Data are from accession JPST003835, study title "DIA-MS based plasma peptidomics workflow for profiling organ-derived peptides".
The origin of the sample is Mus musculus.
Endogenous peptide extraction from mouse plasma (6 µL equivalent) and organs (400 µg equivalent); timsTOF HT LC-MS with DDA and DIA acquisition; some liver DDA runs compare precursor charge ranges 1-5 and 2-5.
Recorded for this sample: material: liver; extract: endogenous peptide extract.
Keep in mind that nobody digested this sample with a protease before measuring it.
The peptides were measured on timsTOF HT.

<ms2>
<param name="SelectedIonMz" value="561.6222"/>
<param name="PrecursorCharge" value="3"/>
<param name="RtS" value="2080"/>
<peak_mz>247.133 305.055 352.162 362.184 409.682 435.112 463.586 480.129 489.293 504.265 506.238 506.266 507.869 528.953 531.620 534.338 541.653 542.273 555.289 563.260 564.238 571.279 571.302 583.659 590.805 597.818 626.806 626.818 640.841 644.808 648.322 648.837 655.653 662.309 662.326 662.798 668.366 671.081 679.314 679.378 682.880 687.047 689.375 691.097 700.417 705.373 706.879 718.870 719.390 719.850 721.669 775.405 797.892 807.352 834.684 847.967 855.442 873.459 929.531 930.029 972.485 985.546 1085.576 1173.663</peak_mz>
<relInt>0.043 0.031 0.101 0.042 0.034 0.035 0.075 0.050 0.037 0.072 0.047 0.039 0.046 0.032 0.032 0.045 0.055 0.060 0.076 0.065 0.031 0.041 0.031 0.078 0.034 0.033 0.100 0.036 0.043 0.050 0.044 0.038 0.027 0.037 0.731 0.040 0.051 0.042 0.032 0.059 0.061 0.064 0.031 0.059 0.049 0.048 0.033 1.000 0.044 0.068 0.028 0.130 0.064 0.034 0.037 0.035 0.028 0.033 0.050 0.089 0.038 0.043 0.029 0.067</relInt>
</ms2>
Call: DVHPDYGARIQALLD
P(correct): 99%
Mods: none
Monoisotopic mass: 1681.8424 Da
Backbone bonds with an ion: 7 of 14
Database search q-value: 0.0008
Source protein: Catalase (Cat, P24270)
Location: 484-498
Taxon: Mus musculus
Precursor neutral mass: 1681.845 Da
Explained peaks: 247.133 y2, 352.162 b3, 564.238 b5, 506.238 b9++, 626.806 b11++, 662.326 b12++, 718.870 b13++, 775.405 b14++